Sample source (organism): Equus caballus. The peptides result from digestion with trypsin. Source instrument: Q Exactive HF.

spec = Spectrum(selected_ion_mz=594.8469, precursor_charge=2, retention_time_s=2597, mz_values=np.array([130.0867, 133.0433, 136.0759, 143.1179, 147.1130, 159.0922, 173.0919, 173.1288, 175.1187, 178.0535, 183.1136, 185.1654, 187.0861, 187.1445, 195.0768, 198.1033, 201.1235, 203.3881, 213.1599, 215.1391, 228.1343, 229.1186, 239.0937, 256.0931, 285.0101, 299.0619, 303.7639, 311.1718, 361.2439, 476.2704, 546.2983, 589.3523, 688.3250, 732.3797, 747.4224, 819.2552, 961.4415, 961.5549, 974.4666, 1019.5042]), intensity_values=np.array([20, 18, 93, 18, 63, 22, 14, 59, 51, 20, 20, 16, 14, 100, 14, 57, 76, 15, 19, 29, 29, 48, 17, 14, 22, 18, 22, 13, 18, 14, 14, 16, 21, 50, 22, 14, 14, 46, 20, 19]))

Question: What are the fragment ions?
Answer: 147.1130 y1; 361.2439 y3; 476.2704 y4; 589.3523 y5; 747.4224 y7; 961.5549 y9; 228.1343 b2; 130.0867 y1-NH3; 311.1718 b3-H2O

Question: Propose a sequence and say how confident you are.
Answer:
1) VQTLSAIDTIK, almost certain, 99%

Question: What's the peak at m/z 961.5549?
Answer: Peak at m/z 961.5549, assigned y9: the last 9 residues (TLSAIDTIK), charge 1+.

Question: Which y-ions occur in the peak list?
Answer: y1, y3, y4, y5, y7 and y9.

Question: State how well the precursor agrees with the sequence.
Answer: The calculated value is m/z 594.8454, and the resulting error is +2.6 ppm.

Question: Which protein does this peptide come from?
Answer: Galectin (LGALSL, F6QJF1), residues 272 to 282.